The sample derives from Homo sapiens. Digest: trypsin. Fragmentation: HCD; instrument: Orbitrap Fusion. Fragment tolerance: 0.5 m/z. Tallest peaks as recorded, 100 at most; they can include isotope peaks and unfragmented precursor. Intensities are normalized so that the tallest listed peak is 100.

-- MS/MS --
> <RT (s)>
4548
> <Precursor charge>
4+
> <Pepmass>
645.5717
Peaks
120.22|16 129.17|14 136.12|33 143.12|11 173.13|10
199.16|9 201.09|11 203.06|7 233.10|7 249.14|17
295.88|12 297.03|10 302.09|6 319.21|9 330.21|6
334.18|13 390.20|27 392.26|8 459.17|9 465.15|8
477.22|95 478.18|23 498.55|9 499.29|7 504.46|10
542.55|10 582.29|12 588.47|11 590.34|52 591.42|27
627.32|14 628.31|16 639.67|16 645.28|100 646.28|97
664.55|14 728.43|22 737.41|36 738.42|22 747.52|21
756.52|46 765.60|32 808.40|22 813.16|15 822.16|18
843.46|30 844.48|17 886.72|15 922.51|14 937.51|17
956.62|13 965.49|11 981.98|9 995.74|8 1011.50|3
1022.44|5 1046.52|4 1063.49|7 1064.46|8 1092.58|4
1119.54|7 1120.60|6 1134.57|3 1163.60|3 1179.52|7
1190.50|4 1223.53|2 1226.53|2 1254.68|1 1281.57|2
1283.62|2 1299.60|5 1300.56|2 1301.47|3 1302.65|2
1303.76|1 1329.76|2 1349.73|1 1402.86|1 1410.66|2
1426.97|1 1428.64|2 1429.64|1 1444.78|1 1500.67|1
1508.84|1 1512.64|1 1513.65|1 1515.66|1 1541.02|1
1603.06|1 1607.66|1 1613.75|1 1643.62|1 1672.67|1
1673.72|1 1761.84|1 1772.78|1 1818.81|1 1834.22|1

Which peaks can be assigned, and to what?
mz,ion
319.21,y3
390.20,y4
477.22,y5
590.34,y6
295.88,y6 2+
737.41,y7
808.40,y8
937.51,y9
627.32,y12 2+
1063.49,b10
1226.53,b11
664.55,b12 2+
1428.64,b13
765.60,b14 2+
822.16,b15 2+
886.72,b16 2+
995.74,b18 2+
302.09,y3-NH3
459.17,y5-H2O
1134.57,y11-NH3
1410.66,b13-H2O
756.52,b14-H2O 2+
813.16,b15-H2O 2+
203.06,a2
1299.60,a12
120.22,Imm-F
136.12,Imm-Y
478.18,y5 iso1
591.42,y6 iso1
738.42,y7 iso1
1429.64,b13 iso1

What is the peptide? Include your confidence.
TEKEKFAGGDYTTTIEAFISASGR
Reliability: secure, 99%

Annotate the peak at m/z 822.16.
Assignment for m/z 822.16: b15 2+, i.e. the first 15 residues (TEKEKFAGGDYTTTI), charge 2+.

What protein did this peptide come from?
Bifunctional glutamate/proline--tRNA ligase (EPRS1, P07814), residues 1211 to 1234.

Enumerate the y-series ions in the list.
y3, y4, y5, y6, y7, y8, y9 and y12.